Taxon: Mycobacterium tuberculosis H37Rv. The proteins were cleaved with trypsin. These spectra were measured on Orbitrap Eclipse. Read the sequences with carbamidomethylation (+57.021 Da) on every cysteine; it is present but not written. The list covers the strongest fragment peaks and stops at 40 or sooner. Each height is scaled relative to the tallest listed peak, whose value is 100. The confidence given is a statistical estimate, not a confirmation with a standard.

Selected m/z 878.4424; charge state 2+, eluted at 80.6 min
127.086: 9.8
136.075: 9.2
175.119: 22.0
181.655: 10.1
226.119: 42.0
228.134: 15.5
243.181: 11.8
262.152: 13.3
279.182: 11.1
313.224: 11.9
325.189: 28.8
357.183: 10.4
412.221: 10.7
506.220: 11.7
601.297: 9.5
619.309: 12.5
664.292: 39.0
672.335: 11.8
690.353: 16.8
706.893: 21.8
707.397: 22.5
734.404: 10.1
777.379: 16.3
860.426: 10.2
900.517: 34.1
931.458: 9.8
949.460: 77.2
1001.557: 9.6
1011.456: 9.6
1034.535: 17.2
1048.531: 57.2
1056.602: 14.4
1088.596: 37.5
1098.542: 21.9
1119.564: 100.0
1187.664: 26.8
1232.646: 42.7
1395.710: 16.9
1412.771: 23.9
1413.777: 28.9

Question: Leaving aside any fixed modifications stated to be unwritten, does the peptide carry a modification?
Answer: None to report.

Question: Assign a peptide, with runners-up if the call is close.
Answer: TTGTYLAVATIGTESDR
Match probability: 0.99

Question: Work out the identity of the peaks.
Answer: 1119.56 y11+, 949.46 y9+, 1048.53 y10+, 1232.65 y12+, 664.29 y6+, 175.12 y1+, 1395.71 y13+, 690.35 b7-H2O+, 777.38 y7+, 619.31 b6-H2O+, 506.22 y4+, 931.46 y9-H2O+, 136.08 imm. Y

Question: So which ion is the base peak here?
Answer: Peak m/z 1119.564 -> y11+: the last 11 residues (AVATIGTESDR), charge 1+.

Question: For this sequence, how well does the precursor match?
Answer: The calculated m/z equals 878.4416; accordingly, the error equals +0.9 ppm.